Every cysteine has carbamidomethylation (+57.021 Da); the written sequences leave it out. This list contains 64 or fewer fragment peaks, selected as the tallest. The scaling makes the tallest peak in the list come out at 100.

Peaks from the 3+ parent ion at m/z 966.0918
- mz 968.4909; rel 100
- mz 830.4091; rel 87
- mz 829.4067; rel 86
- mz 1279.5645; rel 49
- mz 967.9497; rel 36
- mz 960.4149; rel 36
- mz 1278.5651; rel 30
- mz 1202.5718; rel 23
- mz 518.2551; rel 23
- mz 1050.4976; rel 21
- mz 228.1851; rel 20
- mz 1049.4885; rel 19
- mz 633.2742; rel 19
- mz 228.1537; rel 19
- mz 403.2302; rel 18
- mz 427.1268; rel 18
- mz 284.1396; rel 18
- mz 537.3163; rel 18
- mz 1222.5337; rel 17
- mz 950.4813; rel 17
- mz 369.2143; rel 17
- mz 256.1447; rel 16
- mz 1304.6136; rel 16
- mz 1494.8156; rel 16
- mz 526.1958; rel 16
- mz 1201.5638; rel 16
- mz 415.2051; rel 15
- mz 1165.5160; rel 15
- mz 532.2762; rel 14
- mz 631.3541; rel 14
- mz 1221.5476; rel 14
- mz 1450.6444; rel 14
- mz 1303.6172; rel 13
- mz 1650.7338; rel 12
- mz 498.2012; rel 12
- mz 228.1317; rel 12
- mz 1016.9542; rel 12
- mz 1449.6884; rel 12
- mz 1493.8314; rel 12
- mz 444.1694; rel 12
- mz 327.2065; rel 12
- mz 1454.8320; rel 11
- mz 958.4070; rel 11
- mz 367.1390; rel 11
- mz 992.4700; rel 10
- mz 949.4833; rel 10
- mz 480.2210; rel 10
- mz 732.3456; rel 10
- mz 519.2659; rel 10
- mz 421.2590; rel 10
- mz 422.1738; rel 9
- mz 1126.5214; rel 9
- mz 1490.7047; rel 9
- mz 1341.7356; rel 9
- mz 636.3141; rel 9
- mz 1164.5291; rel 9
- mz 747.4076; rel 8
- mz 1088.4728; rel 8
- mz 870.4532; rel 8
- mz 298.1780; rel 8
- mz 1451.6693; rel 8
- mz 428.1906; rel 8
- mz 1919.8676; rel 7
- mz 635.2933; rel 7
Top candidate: SPIAYVNYGCYCGLGGN[Deamidated]GYPVDDIDR - very high
PTMs: deamidation on N17 | Chemical formula: C126H182N32O43S2 | Precursor mass error: +1.9 ppm | Matched intensity: 38% | Bonds covered: 14 of 25 | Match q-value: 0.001 | Precursor neutral mass: 2895.254 Da
Identified fragments:
403.2302  y3
518.2551  y4
633.2742  y5
732.3456  y6
829.4067  y7
415.2051  y7^2
992.4700  y8
1049.4885  y9
1164.5291  y10
1221.5476  y11
1278.5651  y12
298.1780  b3
369.2143  b4
532.2762  b5
631.3541  b6
960.4149  precursor-NH3^3
830.4091  y7+i
1050.4976  y9+i

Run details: In terms of species, the sample is from Equus caballus. Digestion was done with trypsin. Note that the data were acquired on Q Exactive HF with HCD fragmentation.